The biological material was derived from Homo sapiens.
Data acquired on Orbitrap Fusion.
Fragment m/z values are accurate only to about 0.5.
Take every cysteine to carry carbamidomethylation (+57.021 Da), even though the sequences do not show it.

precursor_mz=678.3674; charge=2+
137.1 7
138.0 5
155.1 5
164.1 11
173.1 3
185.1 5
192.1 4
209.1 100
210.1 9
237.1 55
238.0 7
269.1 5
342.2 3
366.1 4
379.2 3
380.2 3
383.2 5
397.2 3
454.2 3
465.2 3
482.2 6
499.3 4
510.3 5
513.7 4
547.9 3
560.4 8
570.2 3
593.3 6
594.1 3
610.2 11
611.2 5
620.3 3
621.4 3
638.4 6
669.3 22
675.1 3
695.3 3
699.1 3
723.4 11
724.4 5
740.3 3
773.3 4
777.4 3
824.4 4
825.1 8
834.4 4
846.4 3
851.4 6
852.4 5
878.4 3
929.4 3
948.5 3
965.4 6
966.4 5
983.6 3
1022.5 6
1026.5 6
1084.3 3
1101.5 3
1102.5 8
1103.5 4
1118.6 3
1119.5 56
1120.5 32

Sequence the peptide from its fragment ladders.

The precursor appears at m/z 678.3674 with charge 2+; its neutral mass is 1354.720 Da.

y series (read from the C-terminus; start 19.018, water plus a proton):
y? 155.1: +136.1 = a gap, not read here
y? 269.1: +114.0 = N
y? 397.2: +128.1 = K/Q
y? 510.3: +113.1 = L/I
y? 638.4: +128.1 = K/Q
y? 851.4: +213.0 = possibly G + R, or N + V
y? 965.4: +114.0 = maybe N, or G + G
y? 1022.5: +57.1 = G
y? 1119.5: +97.0 = P
From the last y ion to the intact peptide (MH+): 236.2 = possibly H + V

From a start of one proton (1.007), the b ions read from the N-terminal end:
b2 237.1: +236.1 = possibly H + V
b? 846.4: +609.3 = a gap, not read here

Reading, N- to C-terminus: <gap 236.1>PG<gap 114.0><gap 213.0>(K/Q)L(K/Q)N<gap 136.1> (unresolved stretches are given as masses). Each L may be isoleucine.

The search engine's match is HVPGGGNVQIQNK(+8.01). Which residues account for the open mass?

- HV: calculated 236.127, observed 236.1
- GG: calculated 114.043, observed 114.0
- NV: calculated 213.111, observed 213.0
- K(+8.01): calculated 136.109, observed 136.1
Peptide mass: 1354.720 Da (calculated).

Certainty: 0.99
Peak assignments:
137.1: y1-H2O
155.1: y1
209.1: a2
237.1: b2
269.1: y2
379.2: y3-H2O
380.2: y3-NH3
397.2: y3
510.3: y4
610.2: y12^2+
620.3: y5-H2O
621.4: y5-NH3
638.4: y5
669.3: precursor-H2O^2+
834.4: y7-NH3
846.4: b9
851.4: y7
948.5: y9-NH3
965.4: y9
1022.5: y10
1101.5: y11-H2O
1102.5: y11-NH3
1103.5: y11-NH3 13C
1119.5: y11
1120.5: y11 13C